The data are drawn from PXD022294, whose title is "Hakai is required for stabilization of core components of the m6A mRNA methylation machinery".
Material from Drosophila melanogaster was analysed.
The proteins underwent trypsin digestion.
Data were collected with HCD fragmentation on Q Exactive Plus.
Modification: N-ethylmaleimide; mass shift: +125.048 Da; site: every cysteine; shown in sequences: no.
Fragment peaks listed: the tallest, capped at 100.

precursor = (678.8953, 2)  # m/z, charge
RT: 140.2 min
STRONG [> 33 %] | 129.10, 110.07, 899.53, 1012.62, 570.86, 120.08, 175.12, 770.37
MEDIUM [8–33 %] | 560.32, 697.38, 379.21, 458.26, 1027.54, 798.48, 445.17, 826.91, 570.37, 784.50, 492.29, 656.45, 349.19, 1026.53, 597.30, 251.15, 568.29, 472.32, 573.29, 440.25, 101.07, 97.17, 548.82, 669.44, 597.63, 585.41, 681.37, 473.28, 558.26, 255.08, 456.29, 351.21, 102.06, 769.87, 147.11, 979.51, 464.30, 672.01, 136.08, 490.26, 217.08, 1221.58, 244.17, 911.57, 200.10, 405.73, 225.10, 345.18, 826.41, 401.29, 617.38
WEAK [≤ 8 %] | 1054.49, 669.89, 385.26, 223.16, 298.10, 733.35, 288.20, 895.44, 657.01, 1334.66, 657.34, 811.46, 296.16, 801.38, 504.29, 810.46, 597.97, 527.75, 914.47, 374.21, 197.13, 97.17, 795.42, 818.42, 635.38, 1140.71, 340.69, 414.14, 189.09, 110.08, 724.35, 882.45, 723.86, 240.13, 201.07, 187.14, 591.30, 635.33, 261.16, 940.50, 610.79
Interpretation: SEKLDQAIALLR
Certainty: 99%
PTMs: none
Precursor mass error: -0.9 ppm
Bond coverage: 11 of 11
Source protein: TIM2 protein (timeout, Q9NAX2)
Protein's organism: Drosophila melanogaster
Stretches of unproven order: none
Peak identities:
ion	m/z
y_1	175.12
y_2	288.20
y_3	401.29
y_4	472.32
y_5	585.41
y_6	656.45
y_7	784.50
y_8	899.53
y_9	1012.62
y_10	1140.71
y_10++	570.86
y_11++	635.38
b_2	217.08
b_3	345.18
b_4	458.26
b_5	573.29
b_4-H2O	440.25
a_2	189.09
parent-H2O++	669.89
imm. Q	101.07
imm. E	102.06
Likely co-fragmented peptide: GALHLGQCVSELHSVAQR, 3+, precursor 677.34. Ions: y_3 374.21, b_4 379.21, y_4 473.28, b_5 492.29, y_5 560.32, y_6 697.38, y_7 810.46, y_9 1026.53